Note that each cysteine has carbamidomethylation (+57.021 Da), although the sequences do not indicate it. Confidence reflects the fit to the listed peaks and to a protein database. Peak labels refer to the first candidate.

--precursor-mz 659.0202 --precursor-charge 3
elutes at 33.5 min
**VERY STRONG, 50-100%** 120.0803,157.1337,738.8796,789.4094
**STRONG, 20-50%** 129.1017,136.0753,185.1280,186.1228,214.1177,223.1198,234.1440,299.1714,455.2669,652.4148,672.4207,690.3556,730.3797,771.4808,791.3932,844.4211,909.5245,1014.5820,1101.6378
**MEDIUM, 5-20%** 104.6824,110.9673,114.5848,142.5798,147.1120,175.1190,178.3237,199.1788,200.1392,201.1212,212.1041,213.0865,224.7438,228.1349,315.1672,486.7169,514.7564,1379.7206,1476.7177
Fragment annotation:
m/z 147.11: y1 +K
m/z 234.14: y2 +S
m/z 1014.58: y9
m/z 1379.72: y12 +DYS
m/z 690.36: y12^2
m/z 738.88: y13^2 +P
m/z 789.41: y14^2 +T
m/z 185.13: b2 +AL
m/z 299.17: b3 +N
m/z 129.10: y1-18
m/z 730.38: y13-17^2
m/z 157.13: a2
m/z 186.12: int NV-28
m/z 200.14: int KA
m/z 201.12: int VT
m/z 213.09: int PD
m/z 214.12: int NV
m/z 228.13: int LN
m/z 315.17: int NVT
m/z 136.08: imm. Y
Candidates:
#1 ALNVTPDYSPKAEELLSK (0.90)
Modifications: none
Calculated mass: 1974.0310 Da
Precursor error: +3.9 ppm
Intensity explained: 60%
From protein: Tetratricopeptide repeat protein 5 (TTC5, Q8N0Z6)
Protein positions: 77-94

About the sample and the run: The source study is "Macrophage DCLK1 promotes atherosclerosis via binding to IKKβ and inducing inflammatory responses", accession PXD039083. Taxonomy: Homo sapiens. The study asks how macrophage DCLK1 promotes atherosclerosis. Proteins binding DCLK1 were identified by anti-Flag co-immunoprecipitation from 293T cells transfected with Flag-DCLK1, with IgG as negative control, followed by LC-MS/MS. The sample: strain: HEK293T; material: cell lysate immunoprecipitate; genotype: Flag-DCLK1 overexpression; extract: co-immunoprecipitation. Protein digestion was performed with trypsin. The spectra come from Q Exactive Plus, and fragmentation was by HCD.